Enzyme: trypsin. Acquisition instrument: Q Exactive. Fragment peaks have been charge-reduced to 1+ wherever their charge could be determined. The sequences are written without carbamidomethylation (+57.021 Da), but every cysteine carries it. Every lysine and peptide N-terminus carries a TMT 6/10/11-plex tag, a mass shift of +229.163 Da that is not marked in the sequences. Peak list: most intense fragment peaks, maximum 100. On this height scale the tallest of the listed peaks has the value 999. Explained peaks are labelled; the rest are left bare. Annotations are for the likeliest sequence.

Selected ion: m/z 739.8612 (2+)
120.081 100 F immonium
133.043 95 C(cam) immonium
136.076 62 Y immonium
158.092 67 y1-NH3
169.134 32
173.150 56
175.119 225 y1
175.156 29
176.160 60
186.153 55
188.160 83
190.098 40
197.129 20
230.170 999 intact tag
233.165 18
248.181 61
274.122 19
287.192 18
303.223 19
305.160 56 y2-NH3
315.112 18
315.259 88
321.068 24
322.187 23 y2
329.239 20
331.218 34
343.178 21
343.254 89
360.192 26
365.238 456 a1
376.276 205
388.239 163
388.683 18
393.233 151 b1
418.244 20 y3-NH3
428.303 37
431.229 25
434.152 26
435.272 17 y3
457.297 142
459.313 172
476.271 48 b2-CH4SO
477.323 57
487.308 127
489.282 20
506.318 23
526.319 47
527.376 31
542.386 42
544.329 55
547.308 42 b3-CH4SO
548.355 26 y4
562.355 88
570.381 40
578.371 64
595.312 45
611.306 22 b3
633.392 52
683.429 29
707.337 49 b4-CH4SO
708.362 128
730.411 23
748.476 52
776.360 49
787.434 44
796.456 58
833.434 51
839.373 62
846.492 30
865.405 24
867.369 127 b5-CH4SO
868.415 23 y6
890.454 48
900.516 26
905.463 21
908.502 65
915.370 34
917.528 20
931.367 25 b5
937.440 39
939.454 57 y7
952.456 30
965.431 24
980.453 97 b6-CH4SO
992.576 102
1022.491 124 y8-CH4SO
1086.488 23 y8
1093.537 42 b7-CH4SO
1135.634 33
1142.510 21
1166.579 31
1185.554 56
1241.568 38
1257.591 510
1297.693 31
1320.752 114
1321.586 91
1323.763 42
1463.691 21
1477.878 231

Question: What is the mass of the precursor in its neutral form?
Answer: The neutral mass is 1477.708 Da, from (m/z − 1.00728) × 2.

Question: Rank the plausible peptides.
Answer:
- YM[Oxidation]ACCLLFR, confident, 99%